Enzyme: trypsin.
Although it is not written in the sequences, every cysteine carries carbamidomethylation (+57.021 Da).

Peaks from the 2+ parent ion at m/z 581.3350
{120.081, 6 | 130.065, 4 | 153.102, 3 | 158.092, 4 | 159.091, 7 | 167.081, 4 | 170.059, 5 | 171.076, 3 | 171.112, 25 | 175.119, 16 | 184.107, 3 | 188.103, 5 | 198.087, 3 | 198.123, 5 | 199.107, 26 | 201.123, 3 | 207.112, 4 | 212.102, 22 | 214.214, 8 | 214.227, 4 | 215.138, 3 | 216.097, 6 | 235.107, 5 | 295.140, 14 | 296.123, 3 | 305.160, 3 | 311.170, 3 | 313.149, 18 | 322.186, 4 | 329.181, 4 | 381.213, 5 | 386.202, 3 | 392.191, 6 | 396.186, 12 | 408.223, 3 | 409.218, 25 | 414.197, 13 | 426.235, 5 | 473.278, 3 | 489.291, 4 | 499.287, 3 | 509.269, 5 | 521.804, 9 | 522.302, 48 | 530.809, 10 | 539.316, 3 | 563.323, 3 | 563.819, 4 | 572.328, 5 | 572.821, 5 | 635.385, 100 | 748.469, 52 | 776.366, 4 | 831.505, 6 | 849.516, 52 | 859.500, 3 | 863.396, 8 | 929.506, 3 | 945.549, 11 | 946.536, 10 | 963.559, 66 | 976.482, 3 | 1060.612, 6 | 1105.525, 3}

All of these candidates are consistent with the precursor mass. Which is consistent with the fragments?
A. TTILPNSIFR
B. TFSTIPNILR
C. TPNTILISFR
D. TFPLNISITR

The peptide is TPNTILISFR (C). Matching the b and y ions to the spectrum gives 5 for A, 3 for B, 13 for C and 3 for D.

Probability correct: 0.99
Matched peaks: 635.385 = y5; 963.559 = y8; 849.516 = y7; 748.469 = y6; 522.302 = y4; 199.107 = b2; 409.218 = y3; 171.112 = a2; 212.102 = internal PN; 313.149 = b3; 175.119 = y1; 295.140 = b3-H2O; 414.197 = b4; 396.186 = b4-H2O; 945.549 = y8-H2O; 946.536 = y8-NH3; 530.809 = y9²⁺; 521.804 = y9-H2O²⁺; 120.081 = Imm-F; 392.191 = y3-NH3; 1060.612 = y9; 216.097 = internal NT; 831.505 = y7-H2O; 572.328 = precursor-H2O²⁺; 509.269 = b5-H2O; 235.107 = internal SF; 426.235 = internal PNTI; 188.103 = internal NT-CO; 572.821 = precursor-NH3²⁺; 207.112 = internal SF-CO; 322.186 = y2; 329.181 = internal NTI; 158.092 = y1-NH3; 184.107 = internal PN-CO; 305.160 = y2-NH3; 473.278 = y8-H2O²⁺; 539.316 = internal PNTIL; 296.123 = b3-NH3; 198.087 = internal NT-H2O; 215.138 = internal TI; 311.170 = internal NTI-H2O; 201.123 = internal IS; 386.202 = a4
Likely co-fragmented peptide: WDSFVELSGDDWKR, 3+, precursor 580.61. Ions: 489.291 = y3; 776.366 = y6; 863.396 = y7; 976.482 = y8; 1105.525 = y9